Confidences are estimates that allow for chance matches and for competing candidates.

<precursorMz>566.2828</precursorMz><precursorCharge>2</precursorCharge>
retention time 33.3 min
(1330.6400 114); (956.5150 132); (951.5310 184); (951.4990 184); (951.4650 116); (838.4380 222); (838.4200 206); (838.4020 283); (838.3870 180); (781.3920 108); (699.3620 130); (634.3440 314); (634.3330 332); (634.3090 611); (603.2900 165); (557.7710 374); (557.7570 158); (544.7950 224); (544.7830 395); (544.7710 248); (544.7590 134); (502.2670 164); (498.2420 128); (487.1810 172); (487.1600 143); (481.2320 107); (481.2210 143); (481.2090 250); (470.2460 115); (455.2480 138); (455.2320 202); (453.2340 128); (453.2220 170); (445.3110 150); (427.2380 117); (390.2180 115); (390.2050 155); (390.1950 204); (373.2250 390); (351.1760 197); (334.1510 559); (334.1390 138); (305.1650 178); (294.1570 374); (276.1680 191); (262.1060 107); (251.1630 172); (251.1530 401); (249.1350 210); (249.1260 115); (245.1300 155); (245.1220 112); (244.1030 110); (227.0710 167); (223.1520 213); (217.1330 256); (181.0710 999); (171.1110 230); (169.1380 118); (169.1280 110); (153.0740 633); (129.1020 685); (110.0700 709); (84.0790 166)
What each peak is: [(262.1060, "y2"), (390.1950, "y3"), (634.3090, "y5"), (781.3920, "y6"), (838.4020, "y7"), (951.4990, "y8"), (181.0710, "b1"), (294.1570, "b2"), (351.1760, "b3"), (498.2420, "b4"), (470.2460, "a4"), (557.7710, "parent-NH3++"), (502.2670, "internal PFKE"), (84.0790, "imm(K-NH3)"), (110.0700, "imm(H)")]
Candidate: (carb)-HLGFPFKEN
Match probability: 0.90
Modifications: carbamylation on the N-terminus; Elemental formula: C53H74N14O14; Monoisotopic mass: 1130.5509 Da; Mass error: +0.1 ppm; Intensity explained: 31%; Bonds covered: 6 of 8; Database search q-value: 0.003; Organism: Streptomyces globisporus; Observed mass: 1130.551 Da

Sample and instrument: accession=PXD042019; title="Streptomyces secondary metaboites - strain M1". The sample analysed here came from Streptomyces globisporus. Sample conditions: strain: M1 (rhizosphere isolate); material: mycelium (intracellular proteins); time: 3 days; extract: tryptic/Lys-C peptides of TCA-precipitated protein. Protease: trypsin. Instrument: TripleTOF 5600.